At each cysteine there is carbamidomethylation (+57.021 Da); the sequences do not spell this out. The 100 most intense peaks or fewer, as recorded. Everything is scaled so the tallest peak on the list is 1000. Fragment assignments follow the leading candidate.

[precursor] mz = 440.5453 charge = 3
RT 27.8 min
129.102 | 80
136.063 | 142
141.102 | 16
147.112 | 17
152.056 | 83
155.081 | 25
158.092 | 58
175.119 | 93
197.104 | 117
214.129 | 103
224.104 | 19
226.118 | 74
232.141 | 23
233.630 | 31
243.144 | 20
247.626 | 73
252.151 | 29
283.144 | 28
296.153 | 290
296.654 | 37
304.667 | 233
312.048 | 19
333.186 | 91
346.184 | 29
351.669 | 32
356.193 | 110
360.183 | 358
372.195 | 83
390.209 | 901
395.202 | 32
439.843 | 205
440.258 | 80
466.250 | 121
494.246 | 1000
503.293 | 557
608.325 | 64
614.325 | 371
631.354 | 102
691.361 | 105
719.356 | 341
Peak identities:
175.119,y1 +R
232.141,y2 +G
333.186,y3 +T
390.209,y4 +G
503.293,y5 +L
252.151,y5²⁺
631.354,y6 +Q
214.129,b2 +GR
158.092,y1-NH3
372.195,y4-H2O
243.144,y5-H2O²⁺
614.325,y6-NH3
356.193,y7-NH3²⁺
197.104,b2-NH3
494.246,b6-H3PO4
247.626,b6-H3PO4²⁺
296.153,b7-H3PO4²⁺
719.356,b8-H3PO4
360.183,b8-H3PO4²⁺
155.081,internal-PG
226.118,internal-PQ
296.654,b7-H3PO4²⁺ iso1
Best candidate: GRPGS(ph)GPQLGTGR 99%
Modified residues: phosphorylation on S5
Monoisotopic mass: 1318.6143 Da
Precursor mass error: -0.2 ppm
Share of listed intensity explained: 78%
Bonds covered: 7 of 12
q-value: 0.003
Source protein: PDZ domain-containing protein GIPC1 (GIPC1, O14908)
Location: 228-240
Termini: one end was not made by the enzyme
Residues whose order the peaks leave open: G1-R2, P3-P7

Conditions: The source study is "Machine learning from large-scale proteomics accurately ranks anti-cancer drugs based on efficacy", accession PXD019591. Derived from Homo sapiens. Recorded for this sample: material: cancer cell line. Digestion: trypsin. Mass spectrometer used: Q Exactive Plus.